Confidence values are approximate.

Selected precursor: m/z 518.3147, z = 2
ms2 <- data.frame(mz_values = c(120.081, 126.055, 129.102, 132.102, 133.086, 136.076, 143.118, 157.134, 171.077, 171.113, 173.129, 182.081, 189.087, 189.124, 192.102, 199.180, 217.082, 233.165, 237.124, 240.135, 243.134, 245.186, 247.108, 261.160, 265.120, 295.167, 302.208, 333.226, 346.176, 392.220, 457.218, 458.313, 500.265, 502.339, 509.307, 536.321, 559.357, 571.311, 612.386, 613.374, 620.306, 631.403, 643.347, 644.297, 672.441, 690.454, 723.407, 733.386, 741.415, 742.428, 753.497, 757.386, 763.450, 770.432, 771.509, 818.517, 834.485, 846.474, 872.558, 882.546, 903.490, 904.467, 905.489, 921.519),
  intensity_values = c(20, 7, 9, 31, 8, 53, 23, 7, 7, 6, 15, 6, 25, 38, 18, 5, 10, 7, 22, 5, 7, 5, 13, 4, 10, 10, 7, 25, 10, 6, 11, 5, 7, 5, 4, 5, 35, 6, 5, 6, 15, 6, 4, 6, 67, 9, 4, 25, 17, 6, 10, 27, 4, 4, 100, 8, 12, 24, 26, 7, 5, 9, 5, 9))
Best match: YTVLTRIGL (99%)
Calculated mass: 1034.6124 Da; Intensity explained: 48%; Bonds covered: 8 of 8; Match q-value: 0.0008; Protein's organism: Homo sapiens; Order not shown by the fragments: none
Fragment matches: 132.102: y_1 | 189.124: y_2 | 302.208: y_3 | 458.313: y_4 | 559.357: y_5 | 672.441: y_6 | 771.509: y_7 | 872.558: y_8 | 265.120: b_2 | 171.113: y_2-H2O | 753.497: y_7-H2O | 247.108: b_2-H2O | 346.176: b_3-H2O | 237.124: a_2 | 509.307: p-H2O²⁺ | 136.076: Imm-Y
Apparently also in the isolation window: SEQKFLIGL [z=2] - 217.082: b_2 | 620.306: b_5 | 690.454: y_6 | 733.386: b_6 | 818.517: y_7 | 846.474: b_7 | 903.490: b_8

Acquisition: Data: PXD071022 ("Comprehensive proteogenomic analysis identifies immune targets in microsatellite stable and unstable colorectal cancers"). Sample from Homo sapiens. Conditions of this sample: material: primary tumor tissue (colon); clinical group: colorectal adenocarcinoma; extract: HLA class I peptides (W6/32 immunoprecipitation). Sample preparation did not include digestion with a protease. Spectra were acquired on Orbitrap Ascend.